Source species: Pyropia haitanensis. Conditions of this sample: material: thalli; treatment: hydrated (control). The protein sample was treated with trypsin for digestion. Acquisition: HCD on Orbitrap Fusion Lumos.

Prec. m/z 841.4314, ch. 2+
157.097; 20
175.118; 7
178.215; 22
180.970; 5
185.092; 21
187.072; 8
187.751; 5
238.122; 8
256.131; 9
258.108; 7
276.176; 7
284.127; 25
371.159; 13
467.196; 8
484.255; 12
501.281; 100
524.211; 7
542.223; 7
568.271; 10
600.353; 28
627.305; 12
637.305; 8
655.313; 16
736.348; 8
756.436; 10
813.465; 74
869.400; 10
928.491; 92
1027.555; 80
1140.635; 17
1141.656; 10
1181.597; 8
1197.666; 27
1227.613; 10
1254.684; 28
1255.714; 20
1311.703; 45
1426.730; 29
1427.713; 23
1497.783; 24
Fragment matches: 157.10 a2, 175.12 y1, 185.09 b2, 187.07 AD internal, 238.12 b3-H2O, 256.13 b3, 284.13 PAD internal, 371.16 b4, 467.20 b6-H2O, 484.26 y4-NH3, 501.28 y4, 524.21 b7-H2O, 542.22 b7, 600.35 y5, 637.31 b8-H2O, 655.31 b8, 736.35 b9-H2O, 756.44 y7, 813.47 y8, 869.40 b10, 928.49 y9, 1027.56 y10, 1140.64 y11, 1181.60 b14, 1197.67 y12, 1254.68 y13, 1311.70 y14, 1426.73 y15, 1497.78 y16
Candidates: {"SPADGGGLVDGGVVPQTR": 0.99}
PTMs: none
Calculated monoisotopic mass: 1680.8431 Da
Mass error: +3.1 ppm
Bonds covered: 13 of 17
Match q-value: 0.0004
From protein: Uncharacterized protein (I4F81_009287, A0ACC3CAD2)
Observed mass: 1680.848 Da
Order not shown by the fragments: S1-P2, G12-V13, P15-T17